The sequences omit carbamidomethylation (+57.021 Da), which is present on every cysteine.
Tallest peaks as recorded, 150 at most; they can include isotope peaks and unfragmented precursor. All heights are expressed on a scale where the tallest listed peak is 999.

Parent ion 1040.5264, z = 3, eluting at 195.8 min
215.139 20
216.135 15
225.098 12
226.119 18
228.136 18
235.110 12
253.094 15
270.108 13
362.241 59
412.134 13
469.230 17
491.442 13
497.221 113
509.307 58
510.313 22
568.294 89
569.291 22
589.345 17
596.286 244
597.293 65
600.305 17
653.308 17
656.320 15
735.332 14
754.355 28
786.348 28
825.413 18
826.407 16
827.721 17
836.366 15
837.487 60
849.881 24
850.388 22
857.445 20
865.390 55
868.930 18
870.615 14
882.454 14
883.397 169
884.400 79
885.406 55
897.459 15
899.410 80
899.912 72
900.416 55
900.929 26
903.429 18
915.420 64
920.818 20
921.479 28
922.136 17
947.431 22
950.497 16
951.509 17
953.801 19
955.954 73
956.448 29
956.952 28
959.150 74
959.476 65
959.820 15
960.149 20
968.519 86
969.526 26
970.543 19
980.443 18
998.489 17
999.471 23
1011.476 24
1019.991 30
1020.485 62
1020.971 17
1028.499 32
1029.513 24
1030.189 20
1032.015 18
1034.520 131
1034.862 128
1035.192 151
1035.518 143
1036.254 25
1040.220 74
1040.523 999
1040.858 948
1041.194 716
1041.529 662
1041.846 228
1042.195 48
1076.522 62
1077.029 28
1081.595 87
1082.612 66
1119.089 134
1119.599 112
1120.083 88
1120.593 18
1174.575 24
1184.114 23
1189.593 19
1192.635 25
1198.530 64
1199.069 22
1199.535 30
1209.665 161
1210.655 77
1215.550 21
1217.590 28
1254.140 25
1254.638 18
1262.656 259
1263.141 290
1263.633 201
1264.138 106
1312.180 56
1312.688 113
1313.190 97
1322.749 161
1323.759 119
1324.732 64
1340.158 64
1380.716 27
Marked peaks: 362.241 is y3+ +SKK | 509.307 is y4+ +F | 837.487 is y7+ +NTI | 968.519 is y8+ +M | 1081.595 is y9+ +L | 1209.665 is y10+ +Q | 1322.749 is y11+ +I | 1119.089 is y19++ | 1262.656 is y22++ +GTE | 1312.180 is y23++ +V | 1380.716 is y24++ +H | 959.150 is y25+++ +D | 497.221 is b4+ | 596.286 is b5+ +V | 653.308 is b6+ +G | 754.355 is b7+ +T | 883.397 is b8+ +E | 980.443 is b9+ +P | 1198.530 is b11+ +SM | 849.881 is b15++ | 899.410 is b16++ +V | 955.954 is b17++ +I | 1019.991 is b18++ +Q | 1076.522 is b19++ +L | 1199.069 is b21++ +MN | 951.509 is y8-NH3+ | 1192.635 is y10-NH3+ | 1254.140 is y22-NH3++ | 865.390 is b8-H2O+ | 947.431 is b17-NH3++ | 1011.476 is b18-NH3++ | 568.294 is a5+ | 1034.520 is parent-H2O+++ | 1040.523 is parent+++ | 215.139 is int. TI | 216.135 is int. SK | 225.098 is int. DH-CO | 228.136 is int. QV | 235.110 is int. FS | 253.094 is int. DH | 510.313 is y4+ iso1 | 597.293 is b5+ iso1 | 850.388 is b15++ iso1 | 884.400 is b8+ iso1 | 885.406 is b8+ iso2 | 899.912 is b16++ iso1 | 900.416 is b16++ iso2 | 956.448 is b17++ iso1 | 956.952 is b17++ iso2 | 969.526 is y8+ iso1 | 1020.485 is b18++ iso1 | 1034.862 is parent-H2O+++ iso1 | 1035.192 is parent-H2O+++ iso2 | 1035.518 is parent-H2O+++ iso3 | 1040.858 is parent+++ iso1 | 1041.194 is parent+++ iso2 | 1041.529 is parent+++ iso3 | 1077.029 is b19++ iso1 | 1119.599 is y19++ iso1 | 1199.535 is b11+ iso1 | 1254.638 is y22-NH3++ iso1 | 1312.688 is y23++ iso1 | 1313.190 is y23++ iso2 | 1323.759 is y11+ iso1
Possible identities:
#1 LMDHVGTEPSMKEDQVIQLMNTIFSKK	99%
Molecular formula: C135H223N35O43S3
Calculated monoisotopic mass: 3118.5501 Da
Precursor mass error: +2.3 ppm
Matched intensity: 77%
Cleavages seen: 18 of 26
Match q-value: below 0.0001
Source protein: Dolichyl-diphosphooligosaccharide--protein glycosyltransferase subunit 2 (Rpn2, Q9DBG6)
Protein's organism: Mus musculus
Order not fixed by the main ion series: L1-M2, S10-M11, K12-Q15, T22-I23, S25-K27

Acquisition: The sample was prepared from Mus musculus. Recorded for this sample: material: primary hepatocytes; genotype: liver-specific Cluh knockout. Cleavage enzyme: trypsin. Acquisition details: instrument Q Exactive, fragmentation HCD.